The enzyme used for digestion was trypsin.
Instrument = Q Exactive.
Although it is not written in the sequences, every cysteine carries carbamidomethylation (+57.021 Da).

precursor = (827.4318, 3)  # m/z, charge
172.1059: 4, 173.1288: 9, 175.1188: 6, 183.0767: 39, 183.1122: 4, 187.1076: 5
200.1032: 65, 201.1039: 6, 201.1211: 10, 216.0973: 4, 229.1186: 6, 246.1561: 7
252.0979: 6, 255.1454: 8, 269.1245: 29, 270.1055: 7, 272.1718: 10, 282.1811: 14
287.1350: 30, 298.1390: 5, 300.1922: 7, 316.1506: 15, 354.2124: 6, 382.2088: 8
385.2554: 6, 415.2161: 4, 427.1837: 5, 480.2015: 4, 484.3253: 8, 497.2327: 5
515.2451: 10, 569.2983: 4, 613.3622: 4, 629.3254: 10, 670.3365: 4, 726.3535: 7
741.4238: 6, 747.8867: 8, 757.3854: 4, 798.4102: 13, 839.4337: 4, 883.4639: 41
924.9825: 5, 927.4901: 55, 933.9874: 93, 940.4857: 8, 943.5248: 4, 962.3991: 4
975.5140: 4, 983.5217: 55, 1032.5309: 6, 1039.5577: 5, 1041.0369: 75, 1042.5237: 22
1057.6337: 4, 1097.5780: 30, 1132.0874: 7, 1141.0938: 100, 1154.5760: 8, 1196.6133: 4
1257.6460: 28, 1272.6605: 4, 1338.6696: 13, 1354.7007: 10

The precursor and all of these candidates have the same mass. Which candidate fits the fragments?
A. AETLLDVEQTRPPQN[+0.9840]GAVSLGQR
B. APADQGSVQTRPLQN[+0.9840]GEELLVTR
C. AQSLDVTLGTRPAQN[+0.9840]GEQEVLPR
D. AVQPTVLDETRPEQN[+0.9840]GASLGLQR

The answer is C, AQSLDVTLGTRPAQN[+0.9840]GEQEVLPR. The number of matched b and y ions is 2 for A, 4 for B, 20 for C and 1 for D.

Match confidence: 99%
Peaks accounted for:
* 175.1188 = y(1)+
* 272.1718 = y(2)+
* 385.2554 = y(3)+
* 484.3253 = y(4)+
* 613.3622 = y(5)+
* 741.4238 = y(6)+
* 927.4901 = y(8)+
* 1042.5237 = y(9)+
* 1338.6696 = y(12)+
* 747.8867 = y(13)++
* 798.4102 = y(14)++
* 883.4639 = y(16)++
* 933.9874 = y(17)++
* 983.5217 = y(18)++
* 1041.0369 = y(19)++
* 1097.5780 = y(20)++
* 1141.0938 = y(21)++
* 200.1032 = b(2)+
* 287.1350 = b(3)+
* 515.2451 = b(5)+
* 255.1454 = y(2)-NH3+
* 924.9825 = y(17)-H2O++
* 1032.5309 = y(19)-NH3++
* 1132.0874 = y(21)-H2O++
* 1196.6133 = y(22)-NH3++
* 183.0767 = b(2)-NH3+
* 269.1245 = b(3)-H2O+
* 270.1055 = b(3)-NH3+
* 382.2088 = b(4)-H2O+
* 497.2327 = b(5)-H2O+
* 172.1059 = a(2)+
* 216.0973 = int. QS
* 229.1186 = int. LD
* 298.1390 = int. SLD-H2O
* 316.1506 = int. SLD
* 415.2161 = int. SLDV